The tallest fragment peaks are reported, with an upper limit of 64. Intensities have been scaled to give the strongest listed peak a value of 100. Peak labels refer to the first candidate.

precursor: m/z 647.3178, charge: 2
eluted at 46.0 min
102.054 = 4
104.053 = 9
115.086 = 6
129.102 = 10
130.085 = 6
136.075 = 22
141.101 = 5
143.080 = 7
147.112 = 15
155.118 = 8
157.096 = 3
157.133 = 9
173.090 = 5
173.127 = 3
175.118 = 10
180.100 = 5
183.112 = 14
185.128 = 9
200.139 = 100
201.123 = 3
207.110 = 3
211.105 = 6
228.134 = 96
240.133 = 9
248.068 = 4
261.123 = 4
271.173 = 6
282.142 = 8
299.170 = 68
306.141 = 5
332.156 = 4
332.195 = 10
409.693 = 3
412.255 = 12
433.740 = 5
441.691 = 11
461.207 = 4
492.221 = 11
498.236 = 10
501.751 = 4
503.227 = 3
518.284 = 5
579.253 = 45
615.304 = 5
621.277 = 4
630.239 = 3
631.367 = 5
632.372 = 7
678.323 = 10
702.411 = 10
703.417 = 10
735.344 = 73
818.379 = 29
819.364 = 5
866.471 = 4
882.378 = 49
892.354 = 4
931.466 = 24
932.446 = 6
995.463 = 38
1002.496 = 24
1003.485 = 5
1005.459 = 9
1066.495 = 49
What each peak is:
147.11 y1 +K
332.20 y3 +GQ
492.22 y4 +C(cam)
579.25 y5 +S
678.32 y6 +V
735.34 y7 +G
882.38 y8 +M(ox)
441.69 y8²⁺
995.46 y9 +L
498.24 y9²⁺
1066.50 y10 +A
228.13 b2 +NL
299.17 b3 +A
412.26 b4 +L
129.10 y1-H2O
130.09 y1-NH3
818.38 y8-CH4SO
409.69 y8-CH4SO²⁺
931.47 y9-CH4SO
1002.50 y10-CH4SO
211.11 b2-NH3
282.14 b3-NH3
200.14 a2
271.17 a3
157.10 int. GV
157.13 int. LA-CO
185.13 int. LA
248.07 int. SC(cam)
261.12 int. LM(ox)
104.05 imm. M
Peptide matches:
1. NLALM(ox)GVSC(cam)GQK, probability 99%
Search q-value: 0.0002
Protein match: E1 ubiquitin-activating enzyme (AXG93_421s1070, A0A176VKI0)
Location: 486-497
Protein's organism: Marchantia polymorpha

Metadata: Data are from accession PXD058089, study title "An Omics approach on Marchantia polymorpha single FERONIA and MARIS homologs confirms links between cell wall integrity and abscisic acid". The sample was sourced from Marchantia polymorpha. The enzyme used for digestion was trypsin. Which instrument and fragmentation? Q Exactive Plus and HCD.